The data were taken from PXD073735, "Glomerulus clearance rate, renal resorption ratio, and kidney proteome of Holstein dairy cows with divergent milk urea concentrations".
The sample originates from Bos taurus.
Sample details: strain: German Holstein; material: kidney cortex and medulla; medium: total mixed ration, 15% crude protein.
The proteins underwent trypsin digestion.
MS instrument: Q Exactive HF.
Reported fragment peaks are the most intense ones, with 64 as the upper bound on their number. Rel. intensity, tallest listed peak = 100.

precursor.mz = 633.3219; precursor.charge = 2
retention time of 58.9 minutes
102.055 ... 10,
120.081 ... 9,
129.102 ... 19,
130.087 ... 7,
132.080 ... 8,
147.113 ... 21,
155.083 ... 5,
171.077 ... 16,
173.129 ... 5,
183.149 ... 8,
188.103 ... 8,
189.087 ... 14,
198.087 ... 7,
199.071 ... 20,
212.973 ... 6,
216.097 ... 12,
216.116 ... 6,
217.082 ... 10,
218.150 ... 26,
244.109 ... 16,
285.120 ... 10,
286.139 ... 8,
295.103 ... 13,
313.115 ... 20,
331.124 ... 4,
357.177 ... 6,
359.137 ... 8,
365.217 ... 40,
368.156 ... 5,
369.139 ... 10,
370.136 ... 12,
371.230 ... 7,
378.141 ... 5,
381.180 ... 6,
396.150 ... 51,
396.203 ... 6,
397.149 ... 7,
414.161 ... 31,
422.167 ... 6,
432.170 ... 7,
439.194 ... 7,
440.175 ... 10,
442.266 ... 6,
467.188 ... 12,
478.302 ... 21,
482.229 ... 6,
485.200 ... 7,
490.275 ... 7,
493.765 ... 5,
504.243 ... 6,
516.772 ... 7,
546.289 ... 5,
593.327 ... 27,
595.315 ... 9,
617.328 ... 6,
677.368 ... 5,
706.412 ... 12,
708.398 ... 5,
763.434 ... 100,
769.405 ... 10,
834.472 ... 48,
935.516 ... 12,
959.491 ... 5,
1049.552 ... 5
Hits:
1. ESNTAGLDIFAK, probability 50%
2. ESNTAGIDIFAK, probability 50%
Neutral mass: 1264.629 Da
Peak labels for the first candidate: {"763.434": "y7", "834.472": "y8", "365.217": "y3", "414.161": "b4-H2O", "593.327": "y5", "218.150": "y2", "478.302": "y4", "147.113": "y1", "313.115": "b3-H2O", "199.071": "b2-H2O", "129.102": "y1-H2O", "189.087": "a2", "216.097": "NT internal", "935.516": "y9", "706.412": "y6", "102.055": "a1", "217.082": "b2", "120.081": "imm. F", "188.103": "NT-CO internal", "286.139": "GLD internal", "130.087": "y1-NH3", "516.772": "y10-NH3^2+", "198.087": "NT-H2O internal", "432.170": "b4", "485.200": "b5-H2O", "357.177": "AGLD internal", "1049.552": "y10", "331.124": "b3"}